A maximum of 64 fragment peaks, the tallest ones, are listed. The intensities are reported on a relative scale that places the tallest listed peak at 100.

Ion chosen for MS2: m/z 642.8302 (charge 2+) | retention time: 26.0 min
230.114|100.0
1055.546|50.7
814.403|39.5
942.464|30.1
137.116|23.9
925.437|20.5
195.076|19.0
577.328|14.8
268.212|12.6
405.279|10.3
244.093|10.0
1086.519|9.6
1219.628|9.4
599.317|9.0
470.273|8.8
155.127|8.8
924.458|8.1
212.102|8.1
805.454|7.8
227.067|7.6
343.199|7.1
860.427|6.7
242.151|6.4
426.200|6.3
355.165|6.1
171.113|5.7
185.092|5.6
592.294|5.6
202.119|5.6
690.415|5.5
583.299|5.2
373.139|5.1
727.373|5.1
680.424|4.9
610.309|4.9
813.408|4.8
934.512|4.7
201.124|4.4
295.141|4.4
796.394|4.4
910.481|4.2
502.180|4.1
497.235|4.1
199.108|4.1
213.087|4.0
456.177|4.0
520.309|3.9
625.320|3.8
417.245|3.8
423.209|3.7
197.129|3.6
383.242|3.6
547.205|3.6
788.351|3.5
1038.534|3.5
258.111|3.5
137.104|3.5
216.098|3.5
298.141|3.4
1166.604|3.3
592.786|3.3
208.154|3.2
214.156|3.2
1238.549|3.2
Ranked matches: {"TQIQSQESDLK[+8.0142]": "confident"}
Chemical formula: C46[13C]6H89N13[15N]2O22
Theoretical neutral mass: 1283.6449 Da
Mass error: +0.8 ppm
Backbone bonds with an ion: 9 of 10
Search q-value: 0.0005
Protein match: Epidermal growth factor receptor substrate 15-like 1 (EPS15L1, Q9UBC2)
Protein positions: 482-492
Species: Homo sapiens
Neutral mass: 1283.646 Da
Peak annotations:
y1-18 137.116
y1 155.127
a2 202.119
b2-18 212.102
b2-17 213.087
internal-QI-28 214.156
internal-QS 216.098
b2 230.114
internal-QI 242.151
internal-QE 258.111
y2 268.212
b3 343.199
y3 383.242
y4 470.273
y10-18^2+ 583.299
y5 599.317
y6 727.373
y7-18 796.394
y7 814.403
y8-18 924.458
y8-17 925.437
y8 942.464
y9 1055.546

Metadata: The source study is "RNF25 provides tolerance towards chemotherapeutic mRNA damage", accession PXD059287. The sample was sourced from Homo sapiens. The sample: strain: HAP1; material: cells; dose: 5 µM; time: 4 hours; extract: diGly (ubiquitin remnant) peptide enrichment. Protein cleavage by trypsin. Instrument: Q Exactive Plus (fragmentation by HCD).